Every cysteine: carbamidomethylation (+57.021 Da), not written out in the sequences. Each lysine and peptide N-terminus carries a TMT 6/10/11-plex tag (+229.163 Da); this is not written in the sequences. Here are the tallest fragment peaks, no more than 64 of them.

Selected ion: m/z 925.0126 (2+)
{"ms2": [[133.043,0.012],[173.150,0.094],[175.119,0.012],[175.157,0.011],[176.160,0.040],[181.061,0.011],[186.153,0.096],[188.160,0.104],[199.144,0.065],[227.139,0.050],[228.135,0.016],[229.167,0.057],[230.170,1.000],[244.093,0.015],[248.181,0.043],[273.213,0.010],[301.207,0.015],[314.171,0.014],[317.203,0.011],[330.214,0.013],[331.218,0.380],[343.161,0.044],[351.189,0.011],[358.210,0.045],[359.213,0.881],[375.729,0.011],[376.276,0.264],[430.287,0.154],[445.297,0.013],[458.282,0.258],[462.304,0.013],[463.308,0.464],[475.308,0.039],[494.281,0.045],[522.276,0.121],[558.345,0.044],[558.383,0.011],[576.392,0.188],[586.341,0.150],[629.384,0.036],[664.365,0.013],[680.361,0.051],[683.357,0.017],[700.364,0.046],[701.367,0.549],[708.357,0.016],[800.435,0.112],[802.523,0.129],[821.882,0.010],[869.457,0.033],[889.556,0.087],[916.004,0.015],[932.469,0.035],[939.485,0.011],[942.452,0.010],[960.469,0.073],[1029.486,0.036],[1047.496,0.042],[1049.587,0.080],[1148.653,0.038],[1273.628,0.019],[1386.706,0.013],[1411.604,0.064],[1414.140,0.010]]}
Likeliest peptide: EVQDVCSP(+15.99)IISK
Confidence in the match: likely
Neutral mass: 1848.011 Da
Peak labels: 133.043 is immonium C(cam), 199.144 is internal-P(+15.99)I-CO, 227.139 is internal-P(+15.99)I, 228.135 is internal-VQ, 230.170 is tag ion, 244.093 is internal-QD, 314.171 is internal-SP(+15.99)I, 331.218 is a(1), 343.161 is internal-VQD, 359.213 is b(1), 376.276 is y(1), 430.287 is a(2), 445.297 is y(2)-H2O, 458.282 is b(2), 463.308 is y(2), 558.345 is a(3), 558.383 is y(3)-H2O, 576.392 is y(3), 586.341 is b(3), 683.357 is b(4)-H2O, 701.367 is b(4), 800.435 is b(5), 802.523 is y(5), 889.556 is y(6), 916.004 is prec-H2O^2, 932.469 is a(6), 942.452 is b(6)-H2O, 960.469 is b(6), 1029.486 is b(7)-H2O, 1047.496 is b(7), 1049.587 is y(7), 1148.653 is y(8), 1273.628 is b(9), 1386.706 is b(10)

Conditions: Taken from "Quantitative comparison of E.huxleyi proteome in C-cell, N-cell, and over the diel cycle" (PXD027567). Material from Emiliania huxleyi was analysed. Digested with trypsin. Note that the data were acquired on Q Exactive HF with HCD fragmentation.